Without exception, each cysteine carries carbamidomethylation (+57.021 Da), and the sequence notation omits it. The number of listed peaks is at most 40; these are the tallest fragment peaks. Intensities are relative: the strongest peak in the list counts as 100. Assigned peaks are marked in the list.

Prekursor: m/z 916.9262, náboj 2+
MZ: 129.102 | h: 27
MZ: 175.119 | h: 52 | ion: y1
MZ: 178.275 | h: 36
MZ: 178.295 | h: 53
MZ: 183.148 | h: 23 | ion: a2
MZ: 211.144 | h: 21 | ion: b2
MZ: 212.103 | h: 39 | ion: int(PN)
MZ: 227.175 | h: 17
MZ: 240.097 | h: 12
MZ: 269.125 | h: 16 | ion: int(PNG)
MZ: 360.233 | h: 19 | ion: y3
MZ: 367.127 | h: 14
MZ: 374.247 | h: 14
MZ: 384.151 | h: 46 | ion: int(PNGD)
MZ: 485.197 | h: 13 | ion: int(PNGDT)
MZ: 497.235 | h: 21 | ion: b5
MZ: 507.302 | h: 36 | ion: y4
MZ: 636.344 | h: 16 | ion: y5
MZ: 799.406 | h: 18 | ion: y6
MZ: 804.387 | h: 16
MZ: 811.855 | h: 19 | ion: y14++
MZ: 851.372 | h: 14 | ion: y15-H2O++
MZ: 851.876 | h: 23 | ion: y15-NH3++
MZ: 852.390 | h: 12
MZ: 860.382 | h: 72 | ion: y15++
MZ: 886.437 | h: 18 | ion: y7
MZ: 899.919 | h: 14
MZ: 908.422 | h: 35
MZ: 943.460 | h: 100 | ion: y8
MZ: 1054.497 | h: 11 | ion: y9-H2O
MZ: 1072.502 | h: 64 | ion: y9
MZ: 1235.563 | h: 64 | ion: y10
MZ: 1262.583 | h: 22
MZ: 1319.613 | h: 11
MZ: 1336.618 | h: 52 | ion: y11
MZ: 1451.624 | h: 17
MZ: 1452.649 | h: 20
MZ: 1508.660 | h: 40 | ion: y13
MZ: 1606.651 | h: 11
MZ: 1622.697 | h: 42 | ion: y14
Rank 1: LPNGDTYEGSYEFGKR
Confidence in the match: 99%
Other possibilities: none in contention
Modified residues: none; Elemental formula: C81H117N21O28; Precursor error: +0.1 ppm; Explained intensity: 72%; From protein: Radial spoke head 1 homolog (Rsph1, Q8VIG3); Organism: Mus musculus; Measured neutral mass: 1831.838 Da; Residues the ladder does not order: G4-D5, G14-K15

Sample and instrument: Taxon: Mus musculus. Protein digestion was performed with trypsin. Setup: LTQ Orbitrap Elite, HCD.